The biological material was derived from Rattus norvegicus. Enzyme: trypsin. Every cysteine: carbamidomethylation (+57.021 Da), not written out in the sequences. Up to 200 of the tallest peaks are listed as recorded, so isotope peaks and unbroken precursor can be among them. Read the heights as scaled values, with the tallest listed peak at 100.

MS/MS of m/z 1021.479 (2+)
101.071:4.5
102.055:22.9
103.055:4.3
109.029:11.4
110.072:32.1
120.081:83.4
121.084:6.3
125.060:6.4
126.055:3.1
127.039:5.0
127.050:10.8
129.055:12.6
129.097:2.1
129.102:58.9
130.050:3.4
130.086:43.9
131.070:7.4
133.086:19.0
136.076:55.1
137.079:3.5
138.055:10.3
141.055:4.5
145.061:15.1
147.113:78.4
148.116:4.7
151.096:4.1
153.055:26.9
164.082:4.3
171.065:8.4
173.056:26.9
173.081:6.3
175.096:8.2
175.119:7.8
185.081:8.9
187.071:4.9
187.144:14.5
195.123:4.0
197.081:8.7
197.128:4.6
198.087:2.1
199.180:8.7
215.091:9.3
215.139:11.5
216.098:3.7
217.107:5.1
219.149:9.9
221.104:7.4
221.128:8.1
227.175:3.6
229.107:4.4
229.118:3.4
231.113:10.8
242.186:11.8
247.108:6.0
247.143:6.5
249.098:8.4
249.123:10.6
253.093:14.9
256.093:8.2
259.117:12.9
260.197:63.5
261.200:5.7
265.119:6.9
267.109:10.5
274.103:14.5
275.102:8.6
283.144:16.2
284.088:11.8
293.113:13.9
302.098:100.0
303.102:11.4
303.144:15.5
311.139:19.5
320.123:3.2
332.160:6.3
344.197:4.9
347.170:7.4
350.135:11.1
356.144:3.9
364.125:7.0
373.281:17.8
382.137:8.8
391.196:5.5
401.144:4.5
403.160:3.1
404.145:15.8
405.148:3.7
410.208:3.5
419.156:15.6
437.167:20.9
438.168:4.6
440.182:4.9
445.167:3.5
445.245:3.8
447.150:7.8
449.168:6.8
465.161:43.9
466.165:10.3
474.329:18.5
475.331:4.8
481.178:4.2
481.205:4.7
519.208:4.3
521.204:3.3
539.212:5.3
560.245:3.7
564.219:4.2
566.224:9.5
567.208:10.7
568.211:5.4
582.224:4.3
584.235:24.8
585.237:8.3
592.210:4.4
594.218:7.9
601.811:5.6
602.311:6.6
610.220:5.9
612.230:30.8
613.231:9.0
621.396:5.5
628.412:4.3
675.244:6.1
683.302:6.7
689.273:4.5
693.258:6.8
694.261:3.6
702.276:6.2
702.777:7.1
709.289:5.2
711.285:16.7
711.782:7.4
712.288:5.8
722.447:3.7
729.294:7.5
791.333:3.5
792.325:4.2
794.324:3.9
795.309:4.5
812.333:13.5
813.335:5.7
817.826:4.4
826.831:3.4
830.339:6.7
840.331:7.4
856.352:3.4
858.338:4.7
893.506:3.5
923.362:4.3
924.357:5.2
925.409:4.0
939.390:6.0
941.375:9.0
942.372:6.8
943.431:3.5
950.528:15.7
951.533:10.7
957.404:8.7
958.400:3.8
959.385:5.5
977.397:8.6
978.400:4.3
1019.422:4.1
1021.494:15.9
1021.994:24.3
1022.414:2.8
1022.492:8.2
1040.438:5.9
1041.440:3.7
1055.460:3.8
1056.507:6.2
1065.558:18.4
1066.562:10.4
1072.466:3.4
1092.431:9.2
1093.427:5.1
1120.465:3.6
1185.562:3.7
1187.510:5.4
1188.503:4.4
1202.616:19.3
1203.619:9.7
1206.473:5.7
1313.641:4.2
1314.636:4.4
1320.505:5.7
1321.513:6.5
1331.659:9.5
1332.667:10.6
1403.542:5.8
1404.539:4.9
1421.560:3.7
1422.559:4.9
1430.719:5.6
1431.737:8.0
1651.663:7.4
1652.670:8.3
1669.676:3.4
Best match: DGEYFVEHDGGNTFTILK
Match confidence: confident
Close rivals: none in contention
Modifications: none
Calculated mass: 2040.9429 Da
Matched intensity: 66%
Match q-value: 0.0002
Organism: Rattus norvegicus
Measured neutral mass: 2040.943 Da
Residues the ladder does not order: D1-G2
Matched peaks: [(102.055, "imm(E)"), (110.072, "imm(H)"), (120.081, "imm(F)"), (121.084, "imm(F) iso1"), (129.102, "y1-H2O+"), (130.086, "y1-NH3+"), (136.076, "imm(Y)"), (137.079, "imm(Y) iso1"), (145.061, "a2+"), (147.113, "y1+"), (148.116, "y1+ iso1"), (173.056, "b2+"), (187.071, "int. GE"), (187.144, "int. TI-CO"), (197.128, "int. TI-H2O"), (198.087, "int. NT-H2O"), (199.180, "int. IL-CO"), (215.139, "int. TI"), (216.098, "int. NT"), (219.149, "int. FV-CO"), (221.128, "int. TF-CO"), (227.175, "int. IL"), (229.118, "int. VE"), (231.113, "int. TF-H2O"), (242.186, "y2-H2O+"), (247.143, "int. FV"), (249.098, "int. EH-H2O"), (249.123, "int. TF"), (253.093, "int. HD"), (260.197, "y2+"), (261.200, "y2+ iso1"), (265.119, "int. EY-CO"), (267.109, "int. EH"), (274.103, "a3+"), (275.102, "int. EY-H2O"), (283.144, "int. YF-CO"), (284.088, "b3-H2O+"), (293.113, "int. EY"), (302.098, "b3+"), (303.102, "b3+ iso1"), (311.139, "int. YF"), (350.135, "int. GEY"), (364.125, "int. EHD-H2O"), (373.281, "y3+"), (382.137, "int. EHD"), (410.208, "int. YFV"), (437.167, "a4+"), (438.168, "a4+ iso1"), (440.182, "int. EYF"), (447.150, "b4-H2O+"), (465.161, "b4+"), (466.165, "b4+ iso1"), (474.329, "y4+"), (475.331, "y4+ iso1"), (481.205, "int. VEHD"), (566.224, "b10-H2O++"), (584.235, "a5+"), (585.237, "a5+ iso1"), (594.218, "b5-H2O+"), (601.811, "y11++"), (602.311, "y11++ iso1"), (612.230, "b5+"), (613.231, "b5+ iso1"), (621.396, "y5+"), (702.276, "b13-H2O++"), (702.777, "b13-H2O++ iso1"), (722.447, "y6+"), (826.831, "b15-NH3++"), (893.506, "y8+"), (950.528, "y9+"), (951.533, "y9+ iso1"), (959.385, "b8-H2O+"), (977.397, "b8+"), (978.400, "b8+ iso1"), (1065.558, "y10+"), (1066.562, "y10+ iso1"), (1092.431, "b9+"), (1093.427, "b9+ iso1"), (1202.616, "y11+"), (1203.619, "y11+ iso1"), (1206.473, "b11+"), (1313.641, "y12-H2O+"), (1314.636, "y12-NH3+"), (1320.505, "b12+"), (1321.513, "b12+ iso1"), (1331.659, "y12+"), (1332.667, "y12+ iso1"), (1403.542, "b13-H2O+"), (1404.539, "b13-H2O+ iso1"), (1421.560, "b13+"), (1422.559, "b13+ iso1"), (1430.719, "y13+"), (1651.663, "b15-H2O+"), (1652.670, "b15-H2O+ iso1"), (1669.676, "b15+")]